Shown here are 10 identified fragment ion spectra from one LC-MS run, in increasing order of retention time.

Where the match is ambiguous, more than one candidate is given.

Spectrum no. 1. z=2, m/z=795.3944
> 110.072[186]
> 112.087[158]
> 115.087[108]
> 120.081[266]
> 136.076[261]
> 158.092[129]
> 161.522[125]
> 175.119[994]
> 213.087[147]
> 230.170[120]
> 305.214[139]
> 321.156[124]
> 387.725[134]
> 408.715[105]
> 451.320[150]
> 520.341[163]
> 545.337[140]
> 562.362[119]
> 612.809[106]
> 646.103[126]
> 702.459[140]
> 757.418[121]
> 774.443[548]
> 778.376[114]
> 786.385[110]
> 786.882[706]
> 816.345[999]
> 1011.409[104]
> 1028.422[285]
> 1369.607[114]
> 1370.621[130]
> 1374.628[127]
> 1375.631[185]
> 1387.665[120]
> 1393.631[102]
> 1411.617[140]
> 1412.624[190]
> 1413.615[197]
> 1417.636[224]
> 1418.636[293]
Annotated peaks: {"y1+": 175.119, "y6+": 816.345, "y8+": 1028.422, "b2+": 562.362, "b4+": 774.443, "y1-NH3+": 158.092, "y2-NH3+": 321.156, "b2-NH3+": 545.337, "b4-NH3+": 757.418, "parent-H2O++": 786.385, "parent-NH3++": 786.882, "int PD": 213.087, "R-NH3 immonium": 112.087, "F immonium": 120.081, "Y immonium": 136.076, "cleaved tag": 305.214}
Top candidate: (+304.21)-TRPDGNC(+57.02)FYR
Confidence in the match: probable, 90%

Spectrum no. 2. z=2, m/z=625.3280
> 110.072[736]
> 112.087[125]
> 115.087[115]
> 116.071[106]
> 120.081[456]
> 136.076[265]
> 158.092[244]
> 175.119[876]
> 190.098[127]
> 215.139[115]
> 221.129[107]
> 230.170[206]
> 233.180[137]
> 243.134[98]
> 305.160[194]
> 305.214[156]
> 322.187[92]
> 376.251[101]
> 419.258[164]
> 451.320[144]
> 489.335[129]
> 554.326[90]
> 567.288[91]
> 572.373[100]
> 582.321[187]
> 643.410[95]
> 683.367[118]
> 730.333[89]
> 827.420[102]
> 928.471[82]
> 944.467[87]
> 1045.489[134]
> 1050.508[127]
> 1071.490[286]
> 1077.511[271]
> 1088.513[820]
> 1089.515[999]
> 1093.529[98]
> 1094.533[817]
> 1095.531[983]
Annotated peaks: {"y1+": 175.119, "y2+": 322.187, "y5+": 567.288, "b2+": 419.258, "b3+": 582.321, "b4+": 683.367, "b6+": 827.420, "b7+": 928.471, "y1-NH3+": 158.092, "y2-NH3+": 305.160, "a3+": 554.326, "R-NH3 immonium": 112.087, "F immonium": 120.081, "Y immonium": 136.076, "cleaved tag": 305.214}
Top candidate: (+304.21)-GGYTSGTFR
Confidence in the match: secure, 99%

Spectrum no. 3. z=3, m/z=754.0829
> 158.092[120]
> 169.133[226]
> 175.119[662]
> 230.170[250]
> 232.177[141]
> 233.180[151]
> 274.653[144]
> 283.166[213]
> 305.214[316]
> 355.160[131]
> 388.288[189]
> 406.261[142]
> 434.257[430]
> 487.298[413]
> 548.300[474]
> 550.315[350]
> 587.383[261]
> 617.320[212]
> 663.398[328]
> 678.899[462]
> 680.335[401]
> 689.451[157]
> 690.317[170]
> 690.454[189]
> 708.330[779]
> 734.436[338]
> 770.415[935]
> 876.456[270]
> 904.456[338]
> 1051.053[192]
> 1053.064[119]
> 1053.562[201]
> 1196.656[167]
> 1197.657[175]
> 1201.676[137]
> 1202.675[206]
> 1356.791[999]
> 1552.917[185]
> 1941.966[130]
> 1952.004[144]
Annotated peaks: {"y1+": 175.119, "y5+": 487.298, "y8+": 770.415, "y11+": 1356.791, "y11++": 678.899, "y13+": 1552.917, "b1+": 434.257, "b2+": 548.300, "b3+": 708.330, "b5+": 904.456, "y1-NH3+": 158.092, "b3-H2O+": 690.317, "a1+": 406.261, "a3+": 680.335, "a5+": 876.456, "int PGEA": 355.160, "int PGK(+304.21)": 587.383, "cleaved tag": 305.214}
Top candidate: (+304.21)-ENC(+57.02)PVPGK(+304.21)PGEAVAAR
Confidence in the match: probable, 90%

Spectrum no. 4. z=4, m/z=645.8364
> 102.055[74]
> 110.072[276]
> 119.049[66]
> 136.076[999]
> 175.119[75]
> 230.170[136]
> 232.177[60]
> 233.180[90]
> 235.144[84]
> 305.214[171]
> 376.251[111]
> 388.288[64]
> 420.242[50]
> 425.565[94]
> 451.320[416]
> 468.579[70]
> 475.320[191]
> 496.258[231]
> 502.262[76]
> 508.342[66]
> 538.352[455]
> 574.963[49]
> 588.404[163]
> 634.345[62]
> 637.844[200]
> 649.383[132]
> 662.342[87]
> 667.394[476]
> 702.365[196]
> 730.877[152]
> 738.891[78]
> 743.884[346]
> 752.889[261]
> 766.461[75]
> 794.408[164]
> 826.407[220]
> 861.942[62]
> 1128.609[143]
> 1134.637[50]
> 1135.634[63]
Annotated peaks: {"y1+": 451.320, "y2+": 538.352, "y3+": 667.394, "y4+": 766.461, "b1+": 376.251, "b2+": 475.320, "b3+": 588.404, "b8++": 637.844, "b8+++": 425.565, "b9++": 702.365, "b9+++": 468.579, "b10++": 752.889, "b10+++": 502.262, "b11++": 826.407, "y3-H2O+": 649.383, "b10-H2O++": 743.884, "E immonium": 102.055, "H immonium": 110.072, "Y immonium": 136.076, "cleaved tag": 305.214}
Top candidate: (+304.21)-AVIHYRDDETM(+15.99)YVESK(+304.21)
Confidence in the match: secure, 99%

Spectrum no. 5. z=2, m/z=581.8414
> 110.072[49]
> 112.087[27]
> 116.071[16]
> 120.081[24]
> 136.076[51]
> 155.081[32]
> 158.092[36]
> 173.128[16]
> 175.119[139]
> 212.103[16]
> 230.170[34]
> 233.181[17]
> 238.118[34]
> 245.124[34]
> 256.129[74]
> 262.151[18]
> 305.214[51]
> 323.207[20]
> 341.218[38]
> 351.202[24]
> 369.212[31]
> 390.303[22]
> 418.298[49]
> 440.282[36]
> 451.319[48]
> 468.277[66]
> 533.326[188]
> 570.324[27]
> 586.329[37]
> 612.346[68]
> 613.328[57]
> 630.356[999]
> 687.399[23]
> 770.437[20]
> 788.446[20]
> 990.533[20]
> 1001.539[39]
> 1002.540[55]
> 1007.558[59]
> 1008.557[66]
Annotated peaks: {"y1+": 175.119, "y2+": 262.151, "y6+": 630.356, "b1+": 418.298, "b2+": 533.326, "b4+": 687.399, "b5+": 788.446, "y1-NH3+": 158.092, "y2-NH3+": 245.124, "y6-H2O+": 612.346, "y6-NH3+": 613.328, "b5-H2O+": 770.437, "a1+": 390.303, "int PG": 155.081, "int PGT-H2O": 238.118, "int PGT": 256.129, "int PGTI": 369.212, "R-NH3 immonium": 112.087, "cleaved tag": 305.214}
Top candidate: (+304.21)-LDPGTISR
Confidence in the match: secure, 99%

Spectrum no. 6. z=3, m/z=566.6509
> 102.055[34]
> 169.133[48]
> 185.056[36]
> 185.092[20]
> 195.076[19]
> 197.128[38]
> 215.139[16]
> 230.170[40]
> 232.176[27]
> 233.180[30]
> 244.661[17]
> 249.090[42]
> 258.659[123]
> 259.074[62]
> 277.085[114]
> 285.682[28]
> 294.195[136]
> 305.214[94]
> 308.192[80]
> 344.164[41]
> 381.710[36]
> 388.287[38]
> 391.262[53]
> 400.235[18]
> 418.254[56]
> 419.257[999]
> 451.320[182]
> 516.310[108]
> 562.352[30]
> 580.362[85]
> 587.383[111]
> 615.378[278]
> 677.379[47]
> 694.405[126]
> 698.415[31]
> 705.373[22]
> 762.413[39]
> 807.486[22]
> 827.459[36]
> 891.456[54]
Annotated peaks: {"y1+": 451.320, "y2+": 580.362, "y3+": 694.405, "y4+": 807.486, "b1+": 419.257, "b2+": 516.310, "b3+": 615.378, "b4+": 762.413, "b5+": 891.456, "y2-H2O+": 562.352, "y3-NH3+": 677.379, "b4-CH4SO+": 698.415, "b5-CH4SO+": 827.459, "a1+": 391.262, "a3+": 587.383, "int PV-CO": 169.133, "int PV": 197.128, "int M(+15.99)E-CO": 249.090, "int M(+15.99)E-H2O": 259.074, "int M(+15.99)E": 277.085, "int PVM(+15.99)": 344.164, "E immonium": 102.055, "cleaved tag": 305.214}
Top candidate: (+304.21)-NPVM(+15.99)ELNEK(+304.21)
Confidence in the match: secure, 99%

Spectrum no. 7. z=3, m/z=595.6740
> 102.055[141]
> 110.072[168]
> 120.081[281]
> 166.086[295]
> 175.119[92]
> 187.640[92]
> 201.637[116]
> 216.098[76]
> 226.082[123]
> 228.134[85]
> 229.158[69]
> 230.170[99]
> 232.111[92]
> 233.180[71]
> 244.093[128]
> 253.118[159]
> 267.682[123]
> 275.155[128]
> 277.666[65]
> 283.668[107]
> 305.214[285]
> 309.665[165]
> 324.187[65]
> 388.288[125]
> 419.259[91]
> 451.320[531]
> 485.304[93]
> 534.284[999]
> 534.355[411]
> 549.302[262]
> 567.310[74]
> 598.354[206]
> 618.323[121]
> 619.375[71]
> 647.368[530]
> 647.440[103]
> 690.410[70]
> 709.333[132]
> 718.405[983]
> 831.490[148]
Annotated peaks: {"y1+": 451.320, "y2+": 598.354, "b1+": 419.259, "b2+": 534.284, "b3+": 647.368, "b4+": 718.405, "b5+": 831.490, "y2-CH4SO+": 534.355, "y3-CH4SO+": 647.440, "a3+": 619.375, "a4+": 690.410, "int NE-CO": 216.098, "int NE-H2O": 226.082, "int IN": 228.134, "int NE": 244.093, "E immonium": 102.055, "cleaved tag": 305.214}
Top candidate: (+304.21)-NDIAINELM(+15.99)K(+304.21)
Confidence in the match: secure, 99%

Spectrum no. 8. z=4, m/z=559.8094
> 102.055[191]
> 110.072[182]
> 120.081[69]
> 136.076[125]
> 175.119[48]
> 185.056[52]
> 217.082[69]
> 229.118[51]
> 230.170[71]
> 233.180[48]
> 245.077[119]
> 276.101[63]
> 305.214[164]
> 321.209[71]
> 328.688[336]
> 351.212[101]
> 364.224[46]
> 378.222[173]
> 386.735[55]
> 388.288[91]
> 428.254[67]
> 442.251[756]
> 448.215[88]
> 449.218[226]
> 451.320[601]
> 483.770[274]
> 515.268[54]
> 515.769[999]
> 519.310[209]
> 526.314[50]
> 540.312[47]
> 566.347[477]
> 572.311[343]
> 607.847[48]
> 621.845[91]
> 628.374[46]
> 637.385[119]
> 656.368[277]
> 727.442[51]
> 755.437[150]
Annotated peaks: {"y1+": 451.320, "y2+": 566.347, "y3+": 637.385, "b2+": 519.310, "b3+": 656.368, "b3++": 328.688, "b4+": 755.437, "b4++": 378.222, "b5++": 442.251, "b6++": 515.769, "b7++": 572.311, "b8++": 621.845, "a3+": 628.374, "a4+": 727.442, "int DE-CO": 217.082, "int LD": 229.118, "int DE": 245.077, "int QM(+15.99)": 276.101, "E immonium": 102.055, "H immonium": 110.072, "cleaved tag": 305.214}
Top candidate: (+304.21)-VDHVQM(+15.99)IVLDEADK(+304.21)
Confidence in the match: secure, 99%

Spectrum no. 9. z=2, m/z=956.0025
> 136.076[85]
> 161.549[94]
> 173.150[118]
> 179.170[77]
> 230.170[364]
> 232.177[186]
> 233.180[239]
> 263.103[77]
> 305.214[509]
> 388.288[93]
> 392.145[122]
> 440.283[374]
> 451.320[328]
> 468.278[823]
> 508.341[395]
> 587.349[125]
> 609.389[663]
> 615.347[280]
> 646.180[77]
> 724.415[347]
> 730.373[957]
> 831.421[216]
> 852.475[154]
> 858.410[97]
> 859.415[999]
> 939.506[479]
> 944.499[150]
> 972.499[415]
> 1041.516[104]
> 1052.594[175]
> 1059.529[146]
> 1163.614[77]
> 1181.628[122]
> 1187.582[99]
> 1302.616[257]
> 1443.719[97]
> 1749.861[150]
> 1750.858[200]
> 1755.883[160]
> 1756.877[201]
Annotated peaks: {"y1+": 451.320, "y2+": 508.341, "y3+": 609.389, "y4+": 724.415, "y5+": 852.475, "y6+": 939.506, "y7+": 1052.594, "y8+": 1181.628, "y10+": 1443.719, "b1+": 468.278, "b2+": 615.347, "b3+": 730.373, "b4+": 859.415, "b5+": 972.499, "b6+": 1059.529, "b7+": 1187.582, "b8+": 1302.616, "y8-H2O+": 1163.614, "b6-H2O+": 1041.516, "a1+": 440.283, "a2+": 587.349, "a4+": 831.421, "a5+": 944.499, "int FD": 263.103, "int FDE": 392.145, "Y immonium": 136.076, "cleaved tag": 305.214}
Top candidate: (+304.21)-YFDEISQDTGK(+304.21)
Confidence in the match: secure, 99%

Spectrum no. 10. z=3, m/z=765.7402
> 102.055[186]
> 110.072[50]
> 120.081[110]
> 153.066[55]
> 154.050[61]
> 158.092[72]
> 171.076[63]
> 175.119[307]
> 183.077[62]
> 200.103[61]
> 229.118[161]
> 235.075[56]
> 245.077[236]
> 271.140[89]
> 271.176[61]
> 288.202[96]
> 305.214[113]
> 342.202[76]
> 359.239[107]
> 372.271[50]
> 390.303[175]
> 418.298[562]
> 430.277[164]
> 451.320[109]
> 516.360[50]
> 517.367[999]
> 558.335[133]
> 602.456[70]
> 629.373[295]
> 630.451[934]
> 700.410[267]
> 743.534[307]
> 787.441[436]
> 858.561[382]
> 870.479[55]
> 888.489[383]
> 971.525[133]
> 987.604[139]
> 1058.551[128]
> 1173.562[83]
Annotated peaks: {"y1+": 175.119, "y2+": 288.202, "y3+": 359.239, "y4+": 430.277, "y5+": 558.335, "y6+": 629.373, "y7+": 700.410, "y8+": 787.441, "y9+": 888.489, "b1+": 418.298, "b2+": 517.367, "b3+": 630.451, "b4+": 743.534, "b5+": 858.561, "b6+": 987.604, "y1-NH3+": 158.092, "y2-NH3+": 271.176, "y9-H2O+": 870.479, "y10-CH4SO+": 971.525, "y11-CH4SO+": 1058.551, "a1+": 390.303, "a3+": 602.456, "int AQ": 200.103, "int LD": 229.118, "int SM(+15.99)": 235.075, "int DE": 245.077, "int AAQ": 271.140, "int ILD": 342.202, "E immonium": 102.055, "cleaved tag": 305.214}
Top candidate: (+304.21)-IVILDEADSM(+15.99)TSAAQAALR
Confidence in the match: secure, 99%

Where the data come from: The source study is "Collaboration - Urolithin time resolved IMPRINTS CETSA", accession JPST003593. This one is from Homo sapiens. HEK293 cells treated, heat-challenged (IMPRINTS-CETSA), soluble proteins digested, TMT16-labelled, pooled and fractionated offline; fractions analysed by LC-MS/MS on a Q Exactive. Sample conditions: strain: HEK293; material: cells; fraction: 8. Digestion protease: trypsin. Precursors were fragmented using HCD; instrument: Q Exactive.